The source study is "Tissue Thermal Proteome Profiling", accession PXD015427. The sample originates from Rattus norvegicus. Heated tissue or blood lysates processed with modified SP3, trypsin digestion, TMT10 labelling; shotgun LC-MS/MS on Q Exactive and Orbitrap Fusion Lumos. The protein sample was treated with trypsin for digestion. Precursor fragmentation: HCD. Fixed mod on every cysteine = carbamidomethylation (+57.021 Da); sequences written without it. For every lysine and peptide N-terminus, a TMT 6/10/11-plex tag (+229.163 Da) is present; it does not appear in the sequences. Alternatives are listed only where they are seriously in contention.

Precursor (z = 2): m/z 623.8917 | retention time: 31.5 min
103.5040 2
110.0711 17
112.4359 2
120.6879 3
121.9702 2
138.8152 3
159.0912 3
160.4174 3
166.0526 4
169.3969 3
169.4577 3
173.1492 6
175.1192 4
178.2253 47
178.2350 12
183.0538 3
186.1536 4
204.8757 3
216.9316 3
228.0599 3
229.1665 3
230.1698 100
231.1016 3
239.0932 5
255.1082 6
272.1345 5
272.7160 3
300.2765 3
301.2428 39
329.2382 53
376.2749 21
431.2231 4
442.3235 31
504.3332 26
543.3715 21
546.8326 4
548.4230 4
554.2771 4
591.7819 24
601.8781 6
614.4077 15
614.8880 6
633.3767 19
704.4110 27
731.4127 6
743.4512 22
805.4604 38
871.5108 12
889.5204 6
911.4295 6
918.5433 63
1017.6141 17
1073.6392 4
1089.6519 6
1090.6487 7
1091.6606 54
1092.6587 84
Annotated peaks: y1 +K at 376.2749 | y2 +Q at 504.3332 | y3 +E at 633.3767 | y4 +A at 704.4110 | y5 +T at 805.4604 | y6 +L at 918.5433 | b1 +V at 329.2382 | b2 +L at 442.3235 | b3 +T at 543.3715 | b4 +A at 614.4077 | b5 +E at 743.4512 | b6 +Q at 871.5108 | a1 at 301.2428 | prec-H2O++ at 614.8880 | whole tag at 230.1698
Potential peptides:
#1 VLTAEQK (prob. 99%)
Modifications: only the fixed ones
Molecular formula: C50[13C]8H101N11[15N]2O16
Precursor mass error: -0.8 ppm
Matched intensity: 56%
Bond coverage: 6 of 6
From protein: Uridine-cytidine kinase (Uck1, F7EXY3)
Organism: Rattus norvegicus
Precursor neutral mass: 1245.769 Da